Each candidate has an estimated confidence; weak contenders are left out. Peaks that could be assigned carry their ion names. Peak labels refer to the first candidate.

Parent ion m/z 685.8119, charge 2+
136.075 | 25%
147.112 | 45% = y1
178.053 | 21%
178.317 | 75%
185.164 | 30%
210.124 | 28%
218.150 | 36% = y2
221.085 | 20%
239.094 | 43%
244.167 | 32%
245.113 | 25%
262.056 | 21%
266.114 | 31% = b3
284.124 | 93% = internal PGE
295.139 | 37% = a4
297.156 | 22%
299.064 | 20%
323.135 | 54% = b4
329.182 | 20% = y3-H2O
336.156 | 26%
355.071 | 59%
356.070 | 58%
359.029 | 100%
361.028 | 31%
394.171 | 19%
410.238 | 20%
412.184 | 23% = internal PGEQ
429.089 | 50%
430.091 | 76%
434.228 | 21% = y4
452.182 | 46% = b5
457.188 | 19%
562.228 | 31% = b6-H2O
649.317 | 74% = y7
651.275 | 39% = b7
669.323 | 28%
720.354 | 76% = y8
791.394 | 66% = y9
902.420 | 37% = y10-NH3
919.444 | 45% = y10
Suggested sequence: (-17.03)-QGPGEQAAGSASEAK
Confidence in the match: very high
Formula: C55H87N17O24 | Precursor error: -1.3 ppm | Explained intensity: 48% | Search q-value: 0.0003 | Neutral mass: 1369.609 Da | Order taken from the database: Q1-P3, G9-A11, S12-E13

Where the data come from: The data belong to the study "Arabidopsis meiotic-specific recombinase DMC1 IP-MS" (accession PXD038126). Organism(s): Arabidopsis thaliana. Anti-FLAG immunoprecipitation; reduction with DTT, acrylamide alkylation, FASP trypsin digestion; nanoLC (EASY-nLC 1200, C18) coupled to Orbitrap Fusion Lumos, HCD data-dependent MS/MS; Proteome Discoverer/Mascot search with lysine ubiquitination. Recorded for this sample: treatment: anti-FLAG immunoprecipitation. Protease used: trypsin. Precursors were fragmented using HCD; instrument: Orbitrap Fusion Lumos.